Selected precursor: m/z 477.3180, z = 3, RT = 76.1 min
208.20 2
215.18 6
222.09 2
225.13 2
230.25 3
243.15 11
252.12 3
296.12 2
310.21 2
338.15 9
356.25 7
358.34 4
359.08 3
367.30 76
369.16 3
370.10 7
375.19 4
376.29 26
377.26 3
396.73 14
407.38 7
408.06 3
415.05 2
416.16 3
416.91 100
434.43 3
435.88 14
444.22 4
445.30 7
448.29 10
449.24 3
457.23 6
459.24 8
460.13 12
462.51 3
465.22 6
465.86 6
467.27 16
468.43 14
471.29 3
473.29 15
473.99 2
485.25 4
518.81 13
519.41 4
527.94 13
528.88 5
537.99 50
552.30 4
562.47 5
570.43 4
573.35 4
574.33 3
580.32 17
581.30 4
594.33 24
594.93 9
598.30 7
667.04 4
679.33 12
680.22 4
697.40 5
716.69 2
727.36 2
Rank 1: ELLEIVK[TMT6plex]K[TMT6plex], 0.99
Precursor error: +0.0 ppm
Intensity explained: 69%
Protein: S-adenosylmethionine synthase isoform type-2 (MAT2A, P31153)
Protein positions: 344-351
Organism: Homo sapiens
Annotated peaks:
208.20 2 ?
215.18 6 a2+
222.09 2 ?
225.13 2 ?
230.25 3 ?
243.15 11 b2+ or b4++
252.12 3 ?
296.12 2 ?
310.21 2 ?
338.15 9 b3-H2O+
356.25 7 b3+
358.34 4 ?
359.08 3 ?
367.30 76 y2++
369.16 3 ?
370.10 7 ?
375.19 4 ?
376.29 26 y1+
377.26 3 y1+ M+1
396.73 14 y6+++
407.38 7 ?
408.06 3 ?
415.05 2 ?
416.16 3 ?
416.91 100 y3++
434.43 3 ?
435.88 14 ?
444.22 4 ?
445.30 7 ?
448.29 10 ?
449.24 3 ?
457.23 6 ?
459.24 8 ?
460.13 12 ?
462.51 3 ?
465.22 6 ?
465.86 6 ?
467.27 16 b4-H2O+
468.43 14 ?
471.29 3 ?
473.29 15 y4++
473.99 2 ?
485.25 4 b4+
518.81 13 b7-H2O++
519.41 4 ?
527.94 13 b7++
528.88 5 ?
537.99 50 y5++
552.30 4 ?
562.47 5 ?
570.43 4 ?
573.35 4 ?
574.33 3 ?
580.32 17 b5-H2O+
581.30 4 b5-H2O+ M+1
594.33 24 y6++
594.93 9 ?
598.30 7 b5+
667.04 4 ?
679.33 12 b6-H2O+
680.22 4 b6-H2O+ M+1
697.40 5 b6+
716.69 2 ?
727.36 2 ?

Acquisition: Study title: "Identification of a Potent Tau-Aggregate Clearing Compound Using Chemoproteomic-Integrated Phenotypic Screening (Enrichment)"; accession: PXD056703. The sample was taken from Homo sapiens. Recorded for this sample: strain: SH-SY5Y; material: cell lysate; extract: streptavidin enrichment of probe-labelled proteins. Enzyme used for proteolysis: trypsin. Instrument: Orbitrap Fusion Lumos (fragmentation by CID). The fragment scans are low resolution (about ±0.5 m/z).